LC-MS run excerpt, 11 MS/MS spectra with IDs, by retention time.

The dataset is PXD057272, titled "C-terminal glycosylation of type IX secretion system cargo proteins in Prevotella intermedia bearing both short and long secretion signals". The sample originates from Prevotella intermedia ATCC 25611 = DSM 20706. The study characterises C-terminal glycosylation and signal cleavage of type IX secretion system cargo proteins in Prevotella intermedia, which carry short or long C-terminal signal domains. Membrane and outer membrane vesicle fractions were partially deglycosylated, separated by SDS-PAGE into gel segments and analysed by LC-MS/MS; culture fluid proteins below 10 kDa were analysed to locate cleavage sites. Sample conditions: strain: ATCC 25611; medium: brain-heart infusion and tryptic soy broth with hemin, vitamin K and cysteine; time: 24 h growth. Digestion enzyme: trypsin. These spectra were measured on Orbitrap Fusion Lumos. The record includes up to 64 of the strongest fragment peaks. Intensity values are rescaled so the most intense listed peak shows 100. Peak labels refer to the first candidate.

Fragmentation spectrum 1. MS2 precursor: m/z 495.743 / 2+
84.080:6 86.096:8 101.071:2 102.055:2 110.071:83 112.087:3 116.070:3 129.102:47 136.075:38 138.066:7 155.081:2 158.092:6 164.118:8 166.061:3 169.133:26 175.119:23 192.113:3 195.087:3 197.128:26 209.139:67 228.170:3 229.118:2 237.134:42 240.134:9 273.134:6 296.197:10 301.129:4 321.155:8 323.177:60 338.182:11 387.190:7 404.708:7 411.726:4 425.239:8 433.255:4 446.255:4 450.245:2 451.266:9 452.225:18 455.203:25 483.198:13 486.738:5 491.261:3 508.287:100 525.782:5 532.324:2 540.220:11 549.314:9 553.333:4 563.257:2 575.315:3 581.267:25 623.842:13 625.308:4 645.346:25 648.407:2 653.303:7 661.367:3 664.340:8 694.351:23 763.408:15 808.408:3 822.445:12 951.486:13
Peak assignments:
175.119	y_1 +R
338.182	y_2 +Y
451.266	y_3 +L
508.287	y_4 +G
645.346	y_5 +H
323.177	y_5^2+
808.408	y_6 +Y
404.708	y_6^2+
483.198	b_4
540.220	b_5 +G
653.303	b_6 +L
158.092	y_1-NH3
321.155	y_2-NH3
491.261	y_4-NH3
155.081	a_2
455.203	a_4
625.308	a_6
486.738	precursor-H2O^2+
195.087	internal-HG
273.134	internal-YH-CO
301.129	internal-YH
86.096	imm(L/I)
101.071	imm(Q)
110.071	imm(H)
112.087	imm(R-NH3)
136.075	imm(Y)
Candidate sequences:
1. (pyro)-QAYHGLYR (near certain, 99%)
Matched intensity: 51%; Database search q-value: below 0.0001; Residues whose order the peaks leave open: Q1-A2
Probable second peptide in the scan: HVPVVEKIEGGYR (3+, m/z 494.94): b_2 237.134, b_4 433.255, y_4 452.225, b_5 532.324, y_5 581.267, b_6 661.367, y_6 694.351, y_7 822.445, y_8 951.486

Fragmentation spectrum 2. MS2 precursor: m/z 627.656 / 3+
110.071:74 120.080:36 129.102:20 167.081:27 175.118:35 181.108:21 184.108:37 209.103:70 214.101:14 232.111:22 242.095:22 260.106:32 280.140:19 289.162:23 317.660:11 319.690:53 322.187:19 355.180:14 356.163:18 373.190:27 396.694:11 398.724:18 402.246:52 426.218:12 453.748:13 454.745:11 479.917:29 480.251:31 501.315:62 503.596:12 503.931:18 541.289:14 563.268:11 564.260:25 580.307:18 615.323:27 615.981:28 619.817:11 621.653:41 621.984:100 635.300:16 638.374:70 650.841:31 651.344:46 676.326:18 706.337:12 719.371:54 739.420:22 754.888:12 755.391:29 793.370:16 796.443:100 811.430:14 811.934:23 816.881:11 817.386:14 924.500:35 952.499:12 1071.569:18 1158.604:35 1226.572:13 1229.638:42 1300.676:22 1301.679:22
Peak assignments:
175.118	y_1 +R
289.162	y_2 +N
402.246	y_3 +I
501.315	y_4 +V
638.374	y_5 +H
319.690	y_5^2+
739.420	y_6 +T
796.443	y_7 +G
398.724	y_7^2+
924.500	y_8 +Q
1071.569	y_9 +F
1158.604	y_10 +S
1229.638	y_11 +A
615.323	y_11^2+
1300.676	y_12 +A
650.841	y_12^2+
719.371	y_13^2+ +H
754.888	y_14^2+ +A
503.596	y_14^3+
811.430	y_15^2+ +L
541.289	y_15^3+
260.106	b_2 +QM
373.190	b_3 +L
453.748	y_8-H2O^2+
242.095	b_2-H2O
355.180	b_3-H2O
356.163	b_3-NH3
426.218	b_4-H2O
564.260	b_5-NH3
635.300	b_6-NH3
317.660	b_6-H2O^2+
706.337	b_7-NH3
793.370	b_8-NH3
396.694	b_8-H2O^2+
1226.572	b_12-NH3
232.111	a_2
621.653	precursor-H2O^3+
621.984	precursor-NH3^3+
181.108	internal-AH-CO
209.103	internal-AH
280.140	internal-AHA
322.187	internal-LAH
110.071	imm(H)
120.080	imm(F)
503.931	y_14^3+ 13C
651.344	y_12^2+ 13C
811.934	y_15^2+ 13C
1301.679	y_12 13C
Candidate sequences:
1. QMLAHAASFQGTHVINR (near certain, 99%)
Matched intensity: 82%; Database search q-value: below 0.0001; Residues whose order the peaks leave open: Q1-M2

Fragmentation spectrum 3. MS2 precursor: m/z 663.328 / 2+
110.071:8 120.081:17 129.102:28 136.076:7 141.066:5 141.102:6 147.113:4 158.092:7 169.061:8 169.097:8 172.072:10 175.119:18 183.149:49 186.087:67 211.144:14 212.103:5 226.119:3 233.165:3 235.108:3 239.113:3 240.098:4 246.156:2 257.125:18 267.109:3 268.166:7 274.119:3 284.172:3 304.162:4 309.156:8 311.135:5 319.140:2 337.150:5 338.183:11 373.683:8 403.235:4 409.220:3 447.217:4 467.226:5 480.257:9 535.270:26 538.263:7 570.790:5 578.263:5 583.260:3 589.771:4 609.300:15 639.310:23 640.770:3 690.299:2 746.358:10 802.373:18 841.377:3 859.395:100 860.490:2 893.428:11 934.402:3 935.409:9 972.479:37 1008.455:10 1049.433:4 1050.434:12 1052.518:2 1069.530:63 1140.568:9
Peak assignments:
175.119	y_1 +R
304.162	y_2 +E
467.226	y_3 +Y
538.263	y_4 +A
639.310	y_5 +T
802.373	y_6 +Y
859.395	y_7 +G
972.479	y_8 +I
1069.530	y_9 +P
535.270	y_9^2+
1140.568	y_10 +A
570.790	y_10^2+
186.087	b_2 +AN
257.125	b_3 +A
841.377	y_7-H2O
169.061	b_2-NH3
239.113	b_3-H2O
240.098	b_3-NH3
337.150	b_4-NH3
158.092	a_2
141.102	internal-AP-CO
169.097	internal-AP
183.149	internal-PI-CO
211.144	internal-PI
235.108	internal-AY
268.166	internal-PIG
136.076	imm(Y)
Candidate sequences:
1. ANAPIGYTAYER (near certain, 99%)
Matched intensity: 69%; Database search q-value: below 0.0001; Residues whose order the peaks leave open: A1-N2
Probable second peptide in the scan: GNFDFHEAYAR (2+, m/z 663.80): b_2 172.072, y_2 246.156, b_3 319.140, y_3 409.220, y_4 480.257, y_5 609.300, y_6 746.358, y_7 893.428, y_8 1008.455

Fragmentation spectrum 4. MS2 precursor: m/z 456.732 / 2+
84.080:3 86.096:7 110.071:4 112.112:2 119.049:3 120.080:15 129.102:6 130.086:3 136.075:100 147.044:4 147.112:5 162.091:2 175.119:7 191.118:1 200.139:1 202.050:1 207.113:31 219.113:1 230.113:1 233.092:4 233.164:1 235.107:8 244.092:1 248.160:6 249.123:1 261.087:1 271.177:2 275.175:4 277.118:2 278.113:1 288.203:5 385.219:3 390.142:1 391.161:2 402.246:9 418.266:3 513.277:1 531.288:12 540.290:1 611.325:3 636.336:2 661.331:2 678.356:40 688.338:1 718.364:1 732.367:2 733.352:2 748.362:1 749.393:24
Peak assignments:
175.119	y_1 +R
288.203	y_2 +L
402.246	y_3 +N
531.288	y_4 +E
678.356	y_5 +F
749.393	y_6 +A
235.107	b_2 +YA
271.177	y_2-NH3
385.219	y_3-NH3
513.277	y_4-H2O
661.331	y_5-NH3
732.367	y_6-NH3
207.113	a_2
191.118	internal-AF-CO
219.113	internal-AF
244.092	internal-EN
249.123	internal-FE-CO
277.118	internal-FE
391.161	internal-FEN
86.096	imm(L/I)
120.080	imm(F)
136.075	imm(Y)
Candidate sequences:
1. YAFENLR (near certain, 99%)
Matched intensity: 80%; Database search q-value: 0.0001; Residues whose order the peaks leave open: none

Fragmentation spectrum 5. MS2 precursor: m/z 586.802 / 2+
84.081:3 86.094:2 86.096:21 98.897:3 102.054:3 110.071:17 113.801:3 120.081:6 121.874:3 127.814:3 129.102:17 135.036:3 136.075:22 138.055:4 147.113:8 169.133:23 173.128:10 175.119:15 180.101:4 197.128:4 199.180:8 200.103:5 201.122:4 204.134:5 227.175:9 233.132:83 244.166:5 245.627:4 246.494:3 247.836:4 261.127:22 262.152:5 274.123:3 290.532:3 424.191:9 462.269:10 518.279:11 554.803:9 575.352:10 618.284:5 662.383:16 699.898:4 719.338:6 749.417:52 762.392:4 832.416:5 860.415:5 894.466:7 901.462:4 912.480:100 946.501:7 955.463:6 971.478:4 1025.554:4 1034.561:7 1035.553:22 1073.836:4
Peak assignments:
175.119	y_1 +R
262.152	y_2 +S
462.269	y_4 +SL
575.352	y_5 +L
662.383	y_6 +S
749.417	y_7 +S
912.480	y_8 +Y
1025.554	y_9 +I
261.127	b_2 +M(ox)I
424.191	b_3 +Y
894.466	y_8-H2O
197.128	b_2-CH4SO
233.132	a_2
554.803	precursor-CH4SO^2+
173.128	internal-SL-CO
201.122	internal-SL
86.096	imm(L/I)
136.075	imm(Y)
Candidate sequences:
1. M(ox)IYSSLSLSR (near certain, 99%)
Matched intensity: 63%; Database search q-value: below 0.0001; Residues whose order the peaks leave open: S7-L8

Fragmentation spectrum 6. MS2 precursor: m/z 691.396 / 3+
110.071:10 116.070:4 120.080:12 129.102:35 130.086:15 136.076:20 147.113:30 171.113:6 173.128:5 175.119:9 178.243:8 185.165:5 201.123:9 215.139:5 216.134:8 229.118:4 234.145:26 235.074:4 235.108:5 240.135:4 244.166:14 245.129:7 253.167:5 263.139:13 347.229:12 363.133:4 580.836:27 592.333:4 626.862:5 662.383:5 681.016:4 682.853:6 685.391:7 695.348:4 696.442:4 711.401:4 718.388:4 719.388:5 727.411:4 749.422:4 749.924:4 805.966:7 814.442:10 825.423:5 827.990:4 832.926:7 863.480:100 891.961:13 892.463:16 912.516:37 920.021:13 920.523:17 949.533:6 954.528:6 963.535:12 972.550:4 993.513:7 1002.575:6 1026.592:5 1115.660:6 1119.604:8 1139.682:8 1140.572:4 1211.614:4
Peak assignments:
147.113	y_1 +K
234.145	y_2 +S
347.229	y_3 +L
580.836	y_10^2+
696.442	b_6
912.516	b_8 +TD
749.422	b_13^2+
805.966	b_14^2+ +I
863.480	b_15^2+ +D
920.021	b_16^2+ +L
963.535	b_17^2+ +S
129.102	y_1-H2O
130.086	y_1-NH3
216.134	y_2-H2O
253.167	b_2-NH3
954.528	b_17-H2O^2+
685.391	precursor-H2O^3+
173.128	internal-LS-CO
201.123	internal-LS
215.139	internal-IT
229.118	internal-ID
749.924	b_13^2+ 13C
920.523	b_16^2+ 13C
Candidate sequences:
1. LRELAITDNRLTTIDLSK (very likely, 90%)
Matched intensity: 58%; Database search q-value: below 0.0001; Residues whose order the peaks leave open: L1-I6, T7-D8, N9-T13

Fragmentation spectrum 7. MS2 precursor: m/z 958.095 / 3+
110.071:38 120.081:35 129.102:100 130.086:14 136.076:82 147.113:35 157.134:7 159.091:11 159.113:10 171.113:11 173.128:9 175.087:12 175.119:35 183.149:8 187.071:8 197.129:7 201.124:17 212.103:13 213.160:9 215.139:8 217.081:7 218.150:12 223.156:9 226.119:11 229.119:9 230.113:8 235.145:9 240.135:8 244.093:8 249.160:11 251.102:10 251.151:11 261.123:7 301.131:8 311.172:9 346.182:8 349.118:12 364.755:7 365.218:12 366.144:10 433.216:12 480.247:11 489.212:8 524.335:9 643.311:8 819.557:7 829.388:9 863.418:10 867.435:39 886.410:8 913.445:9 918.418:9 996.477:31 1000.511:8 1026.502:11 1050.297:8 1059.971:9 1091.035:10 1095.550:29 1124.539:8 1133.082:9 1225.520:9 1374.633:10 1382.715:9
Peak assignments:
147.113	y_1 +K
218.150	y_2 +A
365.218	y_3 +F
480.247	y_4 +D
643.311	y_5 +Y
829.388	y_6 +W
863.418	b_8
1026.502	b_9 +Y
129.102	y_1-H2O
130.086	y_1-NH3
201.124	y_2-NH3
110.071	imm(H)
120.081	imm(F)
136.076	imm(Y)
159.091	imm(W)
Candidate sequences:
1. KYEGNTGIYHFSNEGVC(cam)SWYDFAK (very likely, 90%)
Matched intensity: 43%; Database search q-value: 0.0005; Residues whose order the peaks leave open: K1-I8, H10-S18
Probable second peptide in the scan: LDNNNNPHPNGYFDYVEGYTISNGR (3+, m/z 957.43): y_1 175.119, b_2 229.119, y_3 346.182, y_4 433.216, y_8 867.435, y_9 996.477, y_10 1095.550

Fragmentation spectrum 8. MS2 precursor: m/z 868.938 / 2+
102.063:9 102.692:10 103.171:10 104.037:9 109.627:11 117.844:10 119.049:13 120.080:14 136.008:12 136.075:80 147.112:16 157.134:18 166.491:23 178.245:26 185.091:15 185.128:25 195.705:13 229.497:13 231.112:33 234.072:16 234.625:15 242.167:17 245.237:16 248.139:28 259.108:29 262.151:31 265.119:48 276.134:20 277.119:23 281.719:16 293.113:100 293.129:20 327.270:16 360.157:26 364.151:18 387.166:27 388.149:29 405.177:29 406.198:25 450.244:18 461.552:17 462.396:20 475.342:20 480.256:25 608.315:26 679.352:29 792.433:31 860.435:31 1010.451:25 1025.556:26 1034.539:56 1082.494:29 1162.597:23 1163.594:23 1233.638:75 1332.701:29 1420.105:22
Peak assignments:
262.151	y_2 +SR
480.256	y_4 +AF
608.315	y_5 +Q
679.352	y_6 +A
792.433	y_7 +L
1034.539	y_9 +NQ
1162.597	y_10 +Q
1233.638	y_11 +A
1332.701	y_12 +V
276.134	b_2 +QF
405.177	b_3 +E
259.108	b_2-NH3
387.166	b_3-H2O
388.149	b_3-NH3
248.139	a_2
120.080	imm(F)
1163.594	y_10 13C
Candidate sequences:
1. QFEVAQNQLAQAFSR (near certain, 99%)
Matched intensity: 37%; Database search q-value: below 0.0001; Residues whose order the peaks leave open: Q1-F2, N7-Q8, A12-F13, S14-R15

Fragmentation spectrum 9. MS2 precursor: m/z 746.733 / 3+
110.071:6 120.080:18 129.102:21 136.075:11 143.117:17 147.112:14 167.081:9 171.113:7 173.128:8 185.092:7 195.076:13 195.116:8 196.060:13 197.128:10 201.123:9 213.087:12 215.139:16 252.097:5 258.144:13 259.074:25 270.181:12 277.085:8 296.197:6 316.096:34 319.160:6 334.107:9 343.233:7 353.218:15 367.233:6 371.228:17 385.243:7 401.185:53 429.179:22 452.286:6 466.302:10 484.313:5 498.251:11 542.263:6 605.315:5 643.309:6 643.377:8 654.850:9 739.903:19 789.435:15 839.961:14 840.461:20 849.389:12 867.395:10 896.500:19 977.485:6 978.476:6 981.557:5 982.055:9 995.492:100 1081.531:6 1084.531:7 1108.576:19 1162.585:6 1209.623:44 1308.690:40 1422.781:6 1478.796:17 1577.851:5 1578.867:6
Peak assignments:
147.112	y_1 +K
319.160	y_3 +GD
995.492	y_8
498.251	y_8^2+
1108.576	y_9 +I
1209.623	y_10 +T
605.315	y_10^2+
1308.690	y_11 +V
654.850	y_11^2+
1478.796	y_13 +GI
739.903	y_13^2+
789.435	y_14^2+ +V
839.961	y_15^2+ +T
896.500	y_16^2+ +L
981.557	y_18^2+ +GI
277.085	b_2 +EM(ox)
334.107	b_3 +G
129.102	y_1-H2O
977.485	y_8-H2O
213.087	b_2-CH4SO
259.074	b_2-H2O
316.096	b_3-H2O
429.179	b_4-H2O
542.263	b_5-H2O
643.309	b_6-H2O
143.117	internal-GI-CO
171.113	internal-GI
173.128	internal-TV-CO
197.128	internal-LT-H2O
201.123	internal-TV
215.139	internal-LT
258.144	internal-TVG
270.181	internal-VGI
371.228	internal-LTVG
385.243	internal-GILT
120.080	imm(F)
840.461	y_15^2+ 13C
982.055	y_18^2+ 13C
Candidate sequences:
1. EM(ox)GILTVGIVTIPFRFEGDK (near certain, 99%)
Matched intensity: 72%; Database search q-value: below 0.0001; Residues whose order the peaks leave open: E1-M2, G8-I9, P13-E17, G18-D19

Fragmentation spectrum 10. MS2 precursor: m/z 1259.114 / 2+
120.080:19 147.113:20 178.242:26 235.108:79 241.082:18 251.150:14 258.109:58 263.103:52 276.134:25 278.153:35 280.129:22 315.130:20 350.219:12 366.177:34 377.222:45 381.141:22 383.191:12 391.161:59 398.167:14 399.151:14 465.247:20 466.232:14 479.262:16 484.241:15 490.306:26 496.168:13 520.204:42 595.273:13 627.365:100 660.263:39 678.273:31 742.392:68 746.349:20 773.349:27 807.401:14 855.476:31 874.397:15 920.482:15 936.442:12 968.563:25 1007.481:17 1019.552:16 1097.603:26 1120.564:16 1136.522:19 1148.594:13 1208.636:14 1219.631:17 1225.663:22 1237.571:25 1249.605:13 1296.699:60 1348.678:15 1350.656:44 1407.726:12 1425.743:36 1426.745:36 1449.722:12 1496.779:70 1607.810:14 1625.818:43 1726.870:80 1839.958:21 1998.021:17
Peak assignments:
147.113	y_1 +K
278.153	y_2 +M
377.222	y_3 +V
490.306	y_4 +I
627.365	y_5 +H
742.392	y_6 +D
855.476	y_7 +I
968.563	y_8 +L
1097.603	y_9 +E
1225.663	y_10 +Q
1296.699	y_11 +A
1425.743	y_12 +E
1496.779	y_13 +A
1625.818	y_14 +E
1726.870	y_15 +T
1839.958	y_16 +L
920.482	y_16^2+
1998.021	y_18 +GT
263.103	b_2 +DF
391.161	b_3 +Q
520.204	b_4 +E
678.273	b_6 +GT
1208.636	y_10-NH3
1407.726	y_12-H2O
1607.810	y_14-H2O
660.263	b_6-H2O
773.349	b_7-H2O
874.397	b_8-H2O
235.108	a_2
251.150	internal-HI
258.109	internal-QE
276.134	internal-FQ
315.130	internal-QEG
350.219	internal-HIV
366.177	internal-IDH
465.247	internal-DHIV
479.262	internal-LIDH
120.080	imm(F)
1426.745	y_12 13C
Candidate sequences:
1. DFQEGTLTEAEAQELIDHIVMK (near certain, 99%)
Matched intensity: 76%; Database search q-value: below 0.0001; Residues whose order the peaks leave open: D1-F2, G5-T6

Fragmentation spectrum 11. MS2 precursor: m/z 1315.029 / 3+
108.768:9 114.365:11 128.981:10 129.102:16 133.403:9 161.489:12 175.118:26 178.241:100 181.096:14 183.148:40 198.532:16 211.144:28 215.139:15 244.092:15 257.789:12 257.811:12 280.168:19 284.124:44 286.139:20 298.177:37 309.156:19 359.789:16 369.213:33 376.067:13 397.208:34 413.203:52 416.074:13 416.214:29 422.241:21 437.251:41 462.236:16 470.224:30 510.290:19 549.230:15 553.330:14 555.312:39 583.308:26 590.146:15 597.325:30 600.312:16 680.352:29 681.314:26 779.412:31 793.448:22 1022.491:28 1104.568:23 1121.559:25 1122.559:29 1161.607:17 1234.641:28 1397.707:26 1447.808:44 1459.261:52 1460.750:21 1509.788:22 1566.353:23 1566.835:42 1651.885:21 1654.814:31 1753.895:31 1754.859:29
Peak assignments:
175.118	y_1 +R
437.251	y_3 +VY
779.412	y_6 +VQD
1022.491	y_8 +NE
1121.559	y_9 +V
1234.641	y_10 +I
1397.707	y_11 +Y
1654.814	y_13 +QE
1753.895	y_14 +V
1104.568	y_19^2+
1459.261	y_26^2+
1509.788	y_27^2+ +T
1566.353	y_28^2+ +I
309.156	b_4-H2O
422.241	b_5-H2O
681.314	b_8-H2O
280.168	internal-PLS-H2O
284.124	internal-PAD
286.139	internal-DGI
298.177	internal-PLS
369.213	internal-GTPL
397.208	internal-PADI
413.203	internal-PLSD
470.224	internal-PLSDG
510.290	internal-PADIL
583.308	internal-PLSDGI
597.325	internal-PADILS
1122.559	y_9 13C
Candidate sequences:
1. AGTPLSDGIITPADILSIKGPTAVQEYIVNEVQDVYR (very likely, 90%)
Matched intensity: 53%; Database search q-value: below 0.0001; Residues whose order the peaks leave open: A1-I9, P12-I18, K19-A23, Q25-E26, N30-E31, V32-D34, V35-Y36